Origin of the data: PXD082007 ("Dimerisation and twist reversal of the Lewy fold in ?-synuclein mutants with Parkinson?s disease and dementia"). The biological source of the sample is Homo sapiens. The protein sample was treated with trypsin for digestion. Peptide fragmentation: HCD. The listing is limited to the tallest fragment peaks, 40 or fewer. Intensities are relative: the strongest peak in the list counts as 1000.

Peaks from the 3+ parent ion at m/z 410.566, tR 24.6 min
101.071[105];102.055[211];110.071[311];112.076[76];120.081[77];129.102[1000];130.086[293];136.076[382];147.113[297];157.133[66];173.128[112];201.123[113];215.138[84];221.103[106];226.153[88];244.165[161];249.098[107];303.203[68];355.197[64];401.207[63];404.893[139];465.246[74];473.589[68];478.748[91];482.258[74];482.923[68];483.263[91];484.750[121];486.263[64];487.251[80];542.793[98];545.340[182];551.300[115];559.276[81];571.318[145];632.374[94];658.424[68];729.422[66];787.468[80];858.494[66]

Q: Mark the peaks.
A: 129.10 = y1-H2O; 147.11 = y1; 130.09 = y1-NH3; 102.06 = immonium E; 545.34 = y4; 404.89 = prec-NH3^3+; 551.30 = y9^2+; 787.47 = y6; 658.42 = y5

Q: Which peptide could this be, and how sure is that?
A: KNEAELLREK, probability 99%

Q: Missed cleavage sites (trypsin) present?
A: 2 in total, after K1 and R8.

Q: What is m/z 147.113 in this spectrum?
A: m/z 147.113 is labelled y1, which refers to the last residue (K), charge 1+.